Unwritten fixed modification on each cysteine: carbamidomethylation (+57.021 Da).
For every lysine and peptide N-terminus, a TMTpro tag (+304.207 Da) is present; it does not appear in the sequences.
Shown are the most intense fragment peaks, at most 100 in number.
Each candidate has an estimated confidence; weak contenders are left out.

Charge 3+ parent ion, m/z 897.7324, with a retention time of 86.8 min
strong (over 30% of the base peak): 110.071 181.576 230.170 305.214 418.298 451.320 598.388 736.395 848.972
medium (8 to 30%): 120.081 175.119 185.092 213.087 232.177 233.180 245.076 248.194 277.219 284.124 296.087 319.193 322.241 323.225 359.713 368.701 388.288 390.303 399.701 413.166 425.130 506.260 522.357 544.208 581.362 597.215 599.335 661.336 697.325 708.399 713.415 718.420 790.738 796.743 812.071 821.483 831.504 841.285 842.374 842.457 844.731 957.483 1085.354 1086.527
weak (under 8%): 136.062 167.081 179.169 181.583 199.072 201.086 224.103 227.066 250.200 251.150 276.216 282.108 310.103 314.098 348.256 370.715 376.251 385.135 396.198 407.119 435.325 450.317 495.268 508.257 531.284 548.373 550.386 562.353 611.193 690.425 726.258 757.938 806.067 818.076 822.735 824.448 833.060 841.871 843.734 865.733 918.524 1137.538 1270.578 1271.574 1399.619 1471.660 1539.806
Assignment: IY[+79.9663]HLPDAES[+79.9663]DEDEDFK 0.99
Chemical formula: C100[13C]14H171N21[15N]4O45P2
Theoretical neutral mass: 2690.1687 Da
Precursor mass error: +2.5 ppm
Intensity explained: 36%
Precursor neutral mass: 2690.175 Da
Explained peaks:
- 110.071: imm(H)
- 120.081: imm(F)
- 284.124: PDA internal
- 305.214: whole tag
- 390.303: a1
- 399.701: b3^2+
- 413.166: PDAE internal
- 418.298: b1
- 451.320: y1
- 581.362: y2-NH3
- 598.388: y2
- 713.415: y3
- 824.448: y4-H2O
- 841.871: y12-H3PO4^2+
- 842.374: y12-H3PO4^2+ 13C
- 842.457: y4
- 957.483: y5
- 1086.527: y6
- 1270.578: y8-H3PO4
- 1271.574: y8-H3PO4 13C
- 1399.619: y9-H3PO4

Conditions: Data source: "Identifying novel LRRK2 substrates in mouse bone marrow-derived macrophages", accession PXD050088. Species: Mus musculus. The sample: material: bone marrow-derived macrophages. The digesting enzyme was trypsin. Data were collected with HCD fragmentation on Orbitrap Eclipse.